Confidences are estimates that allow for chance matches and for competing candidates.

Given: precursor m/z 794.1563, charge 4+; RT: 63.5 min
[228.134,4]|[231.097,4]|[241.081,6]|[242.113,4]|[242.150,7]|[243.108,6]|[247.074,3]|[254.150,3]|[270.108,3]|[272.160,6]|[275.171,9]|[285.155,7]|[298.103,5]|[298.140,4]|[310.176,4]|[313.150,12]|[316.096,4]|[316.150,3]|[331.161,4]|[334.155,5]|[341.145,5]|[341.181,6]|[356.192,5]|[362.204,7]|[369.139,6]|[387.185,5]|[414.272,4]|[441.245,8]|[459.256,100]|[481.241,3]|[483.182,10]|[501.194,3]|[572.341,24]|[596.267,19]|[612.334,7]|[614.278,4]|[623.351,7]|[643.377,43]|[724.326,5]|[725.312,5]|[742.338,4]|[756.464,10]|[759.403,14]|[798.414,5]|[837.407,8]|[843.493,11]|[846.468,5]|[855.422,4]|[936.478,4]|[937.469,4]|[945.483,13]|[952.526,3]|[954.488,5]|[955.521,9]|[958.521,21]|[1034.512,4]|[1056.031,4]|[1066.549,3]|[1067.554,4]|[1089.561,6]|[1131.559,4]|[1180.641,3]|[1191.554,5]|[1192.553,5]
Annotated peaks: NI internal (228.134); a2 (231.097); b2-H2O (241.081); PSG internal (242.113); IQ internal (242.150); GAN internal (243.108); MD internal (247.074); GTI-H2O internal (254.150); GTI internal (272.160); y3 (275.171); b3-H2O (298.103); DSL-H2O internal (298.140); PSGA internal (313.150); DSL internal (316.150); FW internal (334.155); PDK internal (341.181); NIQ internal (356.192); y4 (362.204); b4-H2O (369.139); DSLA internal (387.185); y5-H2O (441.245); y5 (459.256); b5-H2O (483.182); b5 (501.194); y6 (572.341); b6-H2O (596.267); PDKGTI internal (612.334); b6 (614.278); y7 (643.377); b7-H2O (724.326); b7-NH3 (725.312); b7 (742.338); y8 (756.464); b8-H2O (837.407); y9 (843.493); b8 (855.422); b9-H2O (936.478); b9-NH3 (937.469); b9 (954.488); y10 (958.521); b18-NH3 2+ (1034.512); y11 (1089.561)
Putative IDs:
1. EEGANIQIVWPDKGTIFWMDSLAIPSGAK (almost certain)
Modified residues: none; Elemental formula: C145H221N35O43S; Calculated mass: 3172.5903 Da; Mass error: +1.8 ppm; Explained intensity: 78%; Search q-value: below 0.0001; Observed mass: 3172.596 Da

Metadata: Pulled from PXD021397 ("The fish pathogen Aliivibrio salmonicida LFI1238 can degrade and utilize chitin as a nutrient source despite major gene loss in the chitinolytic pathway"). This sample is of Aliivibrio salmonicida LFI1238 origin. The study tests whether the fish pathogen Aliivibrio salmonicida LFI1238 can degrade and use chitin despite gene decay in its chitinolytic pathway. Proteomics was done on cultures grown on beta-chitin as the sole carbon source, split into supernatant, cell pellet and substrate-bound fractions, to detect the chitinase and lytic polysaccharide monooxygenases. Sample details: strain: LFI1238; medium: minimal medium with 1% beta-chitin as sole carbon source; time: mid-exponential phase. Enzyme used for proteolysis: trypsin. Instrument and fragmentation method: Q Exactive, HCD.